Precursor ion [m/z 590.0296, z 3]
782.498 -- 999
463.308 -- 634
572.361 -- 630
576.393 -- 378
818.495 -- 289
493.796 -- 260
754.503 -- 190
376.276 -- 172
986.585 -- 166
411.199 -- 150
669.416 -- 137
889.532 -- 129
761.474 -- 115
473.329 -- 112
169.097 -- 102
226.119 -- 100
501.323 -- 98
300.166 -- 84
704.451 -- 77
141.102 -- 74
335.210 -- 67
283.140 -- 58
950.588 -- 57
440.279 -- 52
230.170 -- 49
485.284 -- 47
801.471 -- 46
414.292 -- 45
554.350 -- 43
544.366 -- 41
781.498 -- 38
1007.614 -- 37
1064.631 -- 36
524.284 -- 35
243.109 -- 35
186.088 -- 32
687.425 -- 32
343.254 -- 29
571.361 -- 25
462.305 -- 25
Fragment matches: 376.276 is y1, 463.308 is y2, 576.393 is y3, 704.451 is y4, 761.474 is y5, 818.495 is y6, 889.532 is y7, 986.585 is y8, 493.796 is y8++, 343.254 is b1, 414.292 is b2, 501.323 is b3, 572.361 is b4, 669.416 is b5, 782.498 is b6, 950.588 is b8, 1007.614 is b9, 1064.631 is b10, 687.425 is y4-NH3, 801.471 is y6-NH3, 485.284 is y8-NH3++, 554.350 is b4-H2O, 473.329 is a3, 544.366 is a4, 754.503 is a6, 141.102 is internal-AP-CO, 169.097 is internal-AP, 186.088 is internal-GQ, 226.119 is internal-PAG, 243.109 is internal-GGQ, 283.140 is internal-PAGG, 411.199 is internal-PAGGQ, 524.284 is internal-PAGGQL, 230.170 is tag ion
Ranking:
1. [+229.1629]-LASAPLPAGGQLSK[+229.1629] (confidence 0.99)
PTMs: a TMT 6/10/11-plex tag on the N-terminus and a TMT 6/10/11-plex tag on K14; Formula: C74[13C]8H140N18[15N]2O22; Calculated mass: 1767.0660 Da; Precursor mass error: +0.5 ppm; Intensity explained: 95%; Bonds covered: 13 of 13; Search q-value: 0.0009; Species: Chlamydomonas reinhardtii; Observed mass: 1767.067 Da

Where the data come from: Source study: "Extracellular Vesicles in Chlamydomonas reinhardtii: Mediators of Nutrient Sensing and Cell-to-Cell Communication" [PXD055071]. The sample material stems from Chlamydomonas reinhardtii. The sample: material: extracellular vesicles from culture medium. The protease here was trypsin. Instrument used: Orbitrap Fusion. Fragmentation used: HCD.